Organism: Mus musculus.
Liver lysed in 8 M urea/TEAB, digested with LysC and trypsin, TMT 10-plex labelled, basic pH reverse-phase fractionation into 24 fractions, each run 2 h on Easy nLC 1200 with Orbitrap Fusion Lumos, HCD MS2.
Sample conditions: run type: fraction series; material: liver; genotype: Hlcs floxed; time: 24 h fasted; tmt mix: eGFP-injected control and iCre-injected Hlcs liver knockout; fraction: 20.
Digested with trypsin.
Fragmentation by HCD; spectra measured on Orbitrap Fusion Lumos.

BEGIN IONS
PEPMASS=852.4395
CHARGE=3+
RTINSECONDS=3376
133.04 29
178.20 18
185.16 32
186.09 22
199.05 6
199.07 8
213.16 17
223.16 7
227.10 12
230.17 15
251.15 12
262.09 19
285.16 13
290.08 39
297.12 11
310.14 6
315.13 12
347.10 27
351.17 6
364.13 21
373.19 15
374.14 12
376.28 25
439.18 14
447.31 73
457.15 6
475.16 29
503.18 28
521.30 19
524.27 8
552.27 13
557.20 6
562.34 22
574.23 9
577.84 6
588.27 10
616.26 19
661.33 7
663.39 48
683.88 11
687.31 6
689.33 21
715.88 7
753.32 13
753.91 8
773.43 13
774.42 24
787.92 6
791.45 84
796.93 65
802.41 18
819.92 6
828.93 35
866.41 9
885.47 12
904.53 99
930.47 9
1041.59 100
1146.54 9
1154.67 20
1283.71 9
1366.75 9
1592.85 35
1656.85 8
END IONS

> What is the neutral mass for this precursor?
Neutral mass: 2554.297 Da; formula: (m/z − 1.00728) × 3.

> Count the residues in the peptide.
Peptide length = 20 residues.

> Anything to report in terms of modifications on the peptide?
Yes, as follows: carbamidomethylation on C3, oxidation on M11 and a TMT 6/10/11-plex tag on K20.

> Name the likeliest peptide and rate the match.
- LVC(cam)EGQVLPEM(ox)EIHLQTDAK(tmt) | very strong

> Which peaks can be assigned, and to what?
376.28 y1
447.31 y2
562.34 y3
663.39 y4
791.45 y5
904.53 y6
1041.59 y7
521.30 y7 2+
1154.67 y8
577.84 y8 2+
1283.71 y9
715.88 y10 2+
1656.85 y12
828.93 y12 2+
885.47 y13 2+
213.16 b2
373.19 b3
687.31 b6
773.43 y5-H2O
774.42 y5-NH3
1366.75 y10-CH4SO
683.88 y10-CH4SO 2+
1592.85 y12-CH4SO
796.93 y12-CH4SO 2+
819.92 y12-H2O 2+
185.16 a2
186.09 internal-GQ
223.16 internal-IH-CO
227.10 internal-PE
251.15 internal-IH
262.09 internal-C(cam)E-CO
285.16 internal-GQV
290.08 internal-C(cam)E
297.12 internal-EGQ-H2O
315.13 internal-EGQ
347.10 internal-C(cam)EG
374.14 internal-PEM(ox)
475.16 internal-C(cam)EGQ
503.18 internal-PEM(ox)E
616.26 internal-PEM(ox)EI
753.32 internal-PEM(ox)EIH
133.04 imm(C(cam))
230.17 intact tag

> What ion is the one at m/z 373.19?
The signal at m/z 373.19 corresponds to b3, namely the first 3 residues (LVC), charge 1+.

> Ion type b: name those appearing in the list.
b2, b3 and b6.

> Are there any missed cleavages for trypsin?
No missed cleavages.